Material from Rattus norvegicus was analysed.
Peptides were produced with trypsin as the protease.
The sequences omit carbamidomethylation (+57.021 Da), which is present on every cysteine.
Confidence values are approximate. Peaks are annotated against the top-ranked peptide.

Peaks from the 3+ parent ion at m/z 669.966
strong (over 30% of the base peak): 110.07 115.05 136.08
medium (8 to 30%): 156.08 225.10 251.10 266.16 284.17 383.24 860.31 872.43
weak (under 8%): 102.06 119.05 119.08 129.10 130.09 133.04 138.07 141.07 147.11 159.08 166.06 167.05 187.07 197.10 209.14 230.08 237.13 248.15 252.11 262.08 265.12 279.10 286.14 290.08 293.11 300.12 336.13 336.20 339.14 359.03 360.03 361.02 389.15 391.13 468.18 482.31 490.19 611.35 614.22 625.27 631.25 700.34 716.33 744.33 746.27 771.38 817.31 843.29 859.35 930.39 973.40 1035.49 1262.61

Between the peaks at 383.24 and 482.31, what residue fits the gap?
The distance between the peaks is 99.07, which fits the residue mass of valine (V), 99.07.

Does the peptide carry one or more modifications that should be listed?
Yes, modified as follows: carbamylation on the N-terminus.

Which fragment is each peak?
y1 +K	147.11
y2 +H	284.17
y3 +V	383.24
y4 +V	482.31
y5 +E	611.35
y6 +C	771.38
y7 +T	872.43
y8 +Y	1035.49
y10 +NL	1262.61
y11^2+ +H	700.34
b1 +[+43.0058]-A	115.05
b2 +D	230.08
b6	746.27
b7 +N	860.31
b8 +L	973.40
y1-18	129.10
y1-17	130.09
y2-18	266.16
b7-17	843.29
SH-28 internal	197.10
VH-28 internal	209.14
SH internal	225.10
VH internal	237.13
DY-28 internal	251.10
HN internal	252.11
TC internal	262.08
YT internal	265.12
DY internal	279.10
CE internal	290.08
YE internal	293.11
VVH internal	336.20
SHN internal	339.14
CEV internal	389.15
TCE internal	391.13
ESHN internal	468.18
TCEV internal	490.19
immonium E	102.06
immonium H	110.07
immonium C(cam)	133.04
immonium Y	136.08

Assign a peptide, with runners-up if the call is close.
[+43.0058]-ADYESHNLYTCEVVHK - 85%

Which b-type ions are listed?
b1, b2, b6, b7 and b8.

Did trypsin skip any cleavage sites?
None present.

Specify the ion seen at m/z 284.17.
The peak at m/z 284.17 is y2: the last 2 residues (HK), charge 1+.